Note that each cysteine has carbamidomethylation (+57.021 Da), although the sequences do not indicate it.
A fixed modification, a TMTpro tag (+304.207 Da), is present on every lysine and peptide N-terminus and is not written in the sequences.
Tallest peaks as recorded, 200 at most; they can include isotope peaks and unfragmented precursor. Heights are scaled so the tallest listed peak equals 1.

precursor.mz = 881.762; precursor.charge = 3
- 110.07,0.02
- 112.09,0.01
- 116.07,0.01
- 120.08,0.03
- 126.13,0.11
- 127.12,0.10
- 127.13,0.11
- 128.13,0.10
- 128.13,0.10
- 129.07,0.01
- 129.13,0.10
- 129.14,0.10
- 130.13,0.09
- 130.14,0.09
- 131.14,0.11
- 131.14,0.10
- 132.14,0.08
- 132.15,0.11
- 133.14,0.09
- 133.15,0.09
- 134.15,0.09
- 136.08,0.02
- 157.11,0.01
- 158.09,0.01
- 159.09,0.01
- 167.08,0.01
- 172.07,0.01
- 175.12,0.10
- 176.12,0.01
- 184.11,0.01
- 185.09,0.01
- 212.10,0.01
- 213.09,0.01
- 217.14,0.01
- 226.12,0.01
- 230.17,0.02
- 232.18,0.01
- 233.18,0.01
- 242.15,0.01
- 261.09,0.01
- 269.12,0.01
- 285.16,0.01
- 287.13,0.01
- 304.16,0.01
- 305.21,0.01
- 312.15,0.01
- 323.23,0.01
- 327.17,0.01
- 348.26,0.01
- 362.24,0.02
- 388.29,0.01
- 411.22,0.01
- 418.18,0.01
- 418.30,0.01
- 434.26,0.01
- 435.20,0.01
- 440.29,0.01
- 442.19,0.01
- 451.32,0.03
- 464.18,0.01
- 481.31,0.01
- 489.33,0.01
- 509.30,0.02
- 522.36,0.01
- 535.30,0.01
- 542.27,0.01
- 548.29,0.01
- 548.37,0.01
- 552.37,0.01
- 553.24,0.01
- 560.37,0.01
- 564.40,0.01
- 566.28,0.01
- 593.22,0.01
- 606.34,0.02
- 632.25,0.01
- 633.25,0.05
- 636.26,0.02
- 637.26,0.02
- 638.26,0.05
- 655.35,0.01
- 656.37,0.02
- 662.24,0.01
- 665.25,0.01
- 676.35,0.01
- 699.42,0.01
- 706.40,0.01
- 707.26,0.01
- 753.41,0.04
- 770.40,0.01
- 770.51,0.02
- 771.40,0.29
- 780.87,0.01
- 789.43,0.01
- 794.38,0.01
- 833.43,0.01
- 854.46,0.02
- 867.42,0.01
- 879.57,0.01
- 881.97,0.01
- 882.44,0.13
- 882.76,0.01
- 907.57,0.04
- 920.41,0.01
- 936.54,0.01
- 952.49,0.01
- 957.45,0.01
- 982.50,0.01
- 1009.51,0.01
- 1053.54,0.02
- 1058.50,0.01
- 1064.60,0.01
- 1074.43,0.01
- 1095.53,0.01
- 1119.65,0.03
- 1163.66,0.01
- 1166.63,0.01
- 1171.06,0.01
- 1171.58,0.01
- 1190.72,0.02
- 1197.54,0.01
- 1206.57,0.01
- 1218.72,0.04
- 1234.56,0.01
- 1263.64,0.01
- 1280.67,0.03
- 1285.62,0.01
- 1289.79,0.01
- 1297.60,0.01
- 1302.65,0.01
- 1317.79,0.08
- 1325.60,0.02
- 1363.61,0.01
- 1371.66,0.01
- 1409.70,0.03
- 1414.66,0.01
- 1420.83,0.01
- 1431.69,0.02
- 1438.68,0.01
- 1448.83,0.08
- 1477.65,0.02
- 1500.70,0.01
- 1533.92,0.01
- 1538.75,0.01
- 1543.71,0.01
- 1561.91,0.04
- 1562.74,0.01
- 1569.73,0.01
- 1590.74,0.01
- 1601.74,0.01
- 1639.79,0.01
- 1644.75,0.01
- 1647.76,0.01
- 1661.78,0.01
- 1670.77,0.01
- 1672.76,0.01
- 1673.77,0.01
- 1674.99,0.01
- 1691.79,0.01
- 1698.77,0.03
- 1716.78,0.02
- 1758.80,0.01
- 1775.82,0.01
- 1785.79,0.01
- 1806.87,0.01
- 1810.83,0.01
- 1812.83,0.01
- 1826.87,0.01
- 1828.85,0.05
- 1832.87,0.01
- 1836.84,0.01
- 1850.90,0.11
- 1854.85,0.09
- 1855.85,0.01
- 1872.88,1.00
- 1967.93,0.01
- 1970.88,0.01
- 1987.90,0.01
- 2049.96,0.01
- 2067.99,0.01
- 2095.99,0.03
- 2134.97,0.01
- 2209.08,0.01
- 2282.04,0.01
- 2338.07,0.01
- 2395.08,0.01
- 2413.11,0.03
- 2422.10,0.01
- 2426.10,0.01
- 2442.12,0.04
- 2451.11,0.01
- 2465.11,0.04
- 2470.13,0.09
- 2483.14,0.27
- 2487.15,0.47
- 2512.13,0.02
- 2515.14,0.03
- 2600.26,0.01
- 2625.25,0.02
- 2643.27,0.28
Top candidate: GFFDPNTEENLTYLQLMER with a sodium ion in place of a proton (+21.982 Da) (unlocalised) - 90%
Protein match: Plectin (Plec, P30427) | Residues: 4229-4247 | Organism: Rattus norvegicus
What each peak is: 175.12 (y1 +R), 304.16 (y2 +E), 435.20 (y3 +M), 548.29 (y4 +L), 676.35 (y5 +Q), 789.43 (y6 +L), 952.49 (y7 +Y), 1053.54 (y8 +T), 1166.63 (y9 +L), 1280.67 (y10 +N), 1409.70 (y11 +E), 780.87 (y12²⁺ +E(na)), 1661.78 (y13 +T), 1775.82 (y14 +N), 1872.88 (y15 +P), 1987.90 (y16 +D), 2134.97 (y17 +F), 2282.04 (y18 +F), 362.24 (b1 +G), 509.30 (b2 +F), 656.37 (b3 +F), 771.40 (b4 +D), 982.50 (b6 +PN), 1234.56 (b8 +TE(na)), 1363.61 (b9 +E), 1477.65 (b10 +N), 1590.74 (b11 +L), 1691.79 (b12 +T), 1854.85 (b13 +Y), 1967.93 (b14 +L), 2095.99 (b15 +Q), 2209.08 (b16 +L), 157.11 (y1-H2O), 158.09 (y1-NH3), 287.13 (y2-NH3), 418.18 (y3-NH3), 1263.64 (y10-NH3), 1543.71 (y12-NH3), 1644.75 (y13-NH3), 1758.80 (y14-NH3), 1970.88 (y16-NH3), 1673.77 (b12-H2O), 1836.84 (b13-H2O), 481.31 (a2), 1206.57 (a8), 1562.74 (a11), 2067.99 (a15), 2643.27 (precursor), 184.11 (PN-CO internal), 185.09 (DP-CO internal), 212.10 (PN internal), 213.09 (DP internal), 242.15 (LQ internal), 261.09 (ME internal), 464.18 (PNTE(na) internal), 593.22 (PNTE(na)E internal), 707.26 (PNTE(na)EN internal), 112.09 (Imm-R-NH3), 120.08 (Imm-F), 136.08 (Imm-Y), 305.21 (whole tag), 126.13 (reporter ion), 127.12 (reporter ion), 127.13 (reporter ion), 128.13 (reporter ion), 128.13 (reporter ion), 129.13 (reporter ion), 129.14 (reporter ion), 130.13 (reporter ion), 130.14 (reporter ion), 131.14 (reporter ion), 131.14 (reporter ion), 132.14 (reporter ion), 132.15 (reporter ion), 133.14 (reporter ion), 133.15 (reporter ion), 134.15 (reporter ion), 176.12 (y1 iso1), 1855.85 (b13 iso1)

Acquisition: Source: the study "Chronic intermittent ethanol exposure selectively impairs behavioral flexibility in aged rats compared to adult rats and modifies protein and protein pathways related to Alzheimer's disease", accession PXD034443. The sample material stems from Rattus norvegicus. Experimental condition: material: hippocampus; time: young adult (8 weeks old at start); tmt mix: ethanol gavage and water gavage rats; fraction: 23. Proteins were subjected to digestion with trypsin. Data were collected on Q Exactive HF.